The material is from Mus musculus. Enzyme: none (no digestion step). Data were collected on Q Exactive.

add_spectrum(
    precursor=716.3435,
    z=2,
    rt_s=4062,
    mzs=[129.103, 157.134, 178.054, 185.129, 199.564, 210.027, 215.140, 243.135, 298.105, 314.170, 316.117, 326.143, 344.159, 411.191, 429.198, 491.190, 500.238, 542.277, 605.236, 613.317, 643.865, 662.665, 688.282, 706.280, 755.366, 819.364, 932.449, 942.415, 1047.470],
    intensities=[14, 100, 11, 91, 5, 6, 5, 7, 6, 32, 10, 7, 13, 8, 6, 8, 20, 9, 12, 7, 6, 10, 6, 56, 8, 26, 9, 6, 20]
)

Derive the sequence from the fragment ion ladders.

Precursor at m/z 716.3435 and 2+, hence neutral mass 1430.672 Da.

For the y series, read from the C-terminus and start from water plus a proton (19.018):
y 344.159: +325.141 = unidentified residues
y 491.190: +147.031 = M(+15.99)
y 605.236: +114.046 = N
y 706.280: +101.044 = T
y 819.364: +113.084 = L/I
y 932.449: +113.085 = L/I
y 1047.470: +115.021 = D
MH+ - last y ion: 384.21 = unidentified residues

b series, reading in from the N-terminus, initial value a proton (1.007):
b2 185.129: +184.122 = a gap that may be A + L/I (this step gives no order)
b3 314.170: +129.041 = E
b 500.238: +186.068 = a gap that may be W, or A + D, or E + G (this step gives no order)
b 613.317: +113.079 = L/I

From b 314.170, y 1047.470 and the neutral mass: 71.05 = A

That gives <184.122>EADLLTNM[Oxidation]<325.141>; these steps do not settle the rest. Each L may be isoleucine.

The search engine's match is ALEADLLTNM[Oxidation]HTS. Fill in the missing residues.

- AL: calculated 184.121, observed 184.122
- HTS: calculated 325.139, observed 325.141
Whole peptide: calculated 1430.671 Da, measured 1430.672.

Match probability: 0.99
Assigned peaks:
| m/z | ion |
|---|---|
| 157.134 | a2 |
| 185.129 | b2 |
| 706.280 | y6 |
| 314.170 | b3 |
| 819.364 | y7 |
| 500.238 | b5 |
| 1047.470 | y9 |
| 344.159 | y3 |
| 605.236 | y5 |
| 316.117 | int EAD |
| 932.449 | y8 |
| 491.190 | y4 |
| 755.366 | y7-CH4SO |
| 243.135 | int LE |
| 326.143 | y3-H2O |
| 613.317 | b6 |
| 298.105 | int EAD-H2O |
| 429.198 | int LEAD |
| 215.140 | int LT |